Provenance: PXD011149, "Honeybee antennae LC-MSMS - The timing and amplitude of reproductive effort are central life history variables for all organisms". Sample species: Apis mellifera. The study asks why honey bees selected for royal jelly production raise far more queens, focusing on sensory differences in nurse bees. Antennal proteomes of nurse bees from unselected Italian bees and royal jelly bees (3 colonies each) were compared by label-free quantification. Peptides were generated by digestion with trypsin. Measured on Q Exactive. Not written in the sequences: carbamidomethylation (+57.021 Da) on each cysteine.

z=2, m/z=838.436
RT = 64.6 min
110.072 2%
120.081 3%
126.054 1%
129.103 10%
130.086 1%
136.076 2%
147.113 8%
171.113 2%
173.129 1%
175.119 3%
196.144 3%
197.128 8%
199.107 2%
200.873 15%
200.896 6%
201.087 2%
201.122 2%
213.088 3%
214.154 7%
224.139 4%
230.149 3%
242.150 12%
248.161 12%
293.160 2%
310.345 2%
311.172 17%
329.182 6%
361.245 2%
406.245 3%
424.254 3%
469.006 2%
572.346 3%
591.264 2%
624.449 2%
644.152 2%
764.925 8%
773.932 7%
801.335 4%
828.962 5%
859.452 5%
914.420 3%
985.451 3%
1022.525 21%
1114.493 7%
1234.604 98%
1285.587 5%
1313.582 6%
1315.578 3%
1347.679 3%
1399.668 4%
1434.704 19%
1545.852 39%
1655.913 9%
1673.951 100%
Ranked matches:
#1 QLSIPDYASEAVLNR (0.99)
Monoisotopic mass: 1674.8577 Da
Share of listed intensity explained: 37%
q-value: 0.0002
Protein: Glyoxalase domain-containing protein 4 (552722, A0A7M7R9K2)
Location: 261-275
Taxon: Apis mellifera
Interpreted peaks:
110.072 2% [?]
120.081 3% [?]
126.054 1% [?]
129.103 10% [?]
130.086 1% [?]
136.076 2% [immonium Y]
147.113 8% [?]
171.113 2% [int. AV]
173.129 1% [int. LS-CO]
175.119 3% [y1]
196.144 3% [?]
197.128 8% [?]
199.107 2% [?]
200.873 15% [?]
200.896 6% [?]
201.087 2% [int. EA]
201.122 2% [int. LS]
213.088 3% [int. PD]
214.154 7% [a2]
224.139 4% [b2-H2O]
230.149 3% [?]
242.150 12% [b2]
248.161 12% [?]
293.160 2% [?]
310.345 2% [?]
311.172 17% [b3-H2O]
329.182 6% [b3]
361.245 2% [?]
406.245 3% [?]
424.254 3% [b4-H2O]
469.006 2% [?]
572.346 3% [y5]
591.264 2% [?]
624.449 2% [?]
644.152 2% [?]
764.925 8% [?]
773.932 7% [?]
801.335 4% [?]
828.962 5% [?]
859.452 5% [?]
914.420 3% [?]
985.451 3% [?]
1022.525 21% [y9]
1114.493 7% [?]
1234.604 98% [y11]
1285.587 5% [?]
1313.582 6% [?]
1315.578 3% [?]
1347.679 3% [y12]
1399.668 4% [?]
1434.704 19% [?]
1545.852 39% [?]
1655.913 9% [?]
1673.951 100% [?]